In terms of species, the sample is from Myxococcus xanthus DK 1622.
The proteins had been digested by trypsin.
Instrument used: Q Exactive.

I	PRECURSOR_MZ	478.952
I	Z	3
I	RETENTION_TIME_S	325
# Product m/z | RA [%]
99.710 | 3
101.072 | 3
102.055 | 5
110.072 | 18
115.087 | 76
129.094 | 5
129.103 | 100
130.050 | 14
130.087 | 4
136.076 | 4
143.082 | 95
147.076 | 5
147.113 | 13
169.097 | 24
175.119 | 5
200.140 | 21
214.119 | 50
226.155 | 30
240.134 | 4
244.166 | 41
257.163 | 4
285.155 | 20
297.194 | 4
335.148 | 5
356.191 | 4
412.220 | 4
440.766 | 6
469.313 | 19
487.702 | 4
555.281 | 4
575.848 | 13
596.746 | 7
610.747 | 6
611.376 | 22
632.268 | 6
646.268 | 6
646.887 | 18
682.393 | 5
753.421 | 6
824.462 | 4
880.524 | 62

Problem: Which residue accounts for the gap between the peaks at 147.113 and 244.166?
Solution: The two peaks differ by 97.053; this matches proline (P), residue mass 97.053.

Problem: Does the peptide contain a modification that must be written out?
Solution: No modifications to list.

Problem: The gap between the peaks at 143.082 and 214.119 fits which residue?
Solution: gap=71.037; residue=alanine (A); residue mass=71.037

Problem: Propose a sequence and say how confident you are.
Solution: AAAAAAKPATAAPKPK [99%]

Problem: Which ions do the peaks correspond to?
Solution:
129.10,y1-H2O
143.08,b2
115.09,a2
880.52,y9
214.12,b3
244.17,y2
226.16,y2-H2O
169.10,int. PA
200.14,int. AK
285.16,b4
469.31,y4
646.89,y14++
575.85,y12++
147.11,y1
440.77,y9++
257.16,a4
297.19,int. AKP
130.09,y1-NH3
824.46,b10
240.13,int. AAP
356.19,b5
412.22,int. PATAA

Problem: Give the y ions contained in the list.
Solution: y1, y2, y4, y9, y12 and y14.

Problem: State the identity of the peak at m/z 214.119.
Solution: m/z 214.119 represents b3, namely the first 3 residues (AAA), charge 1+.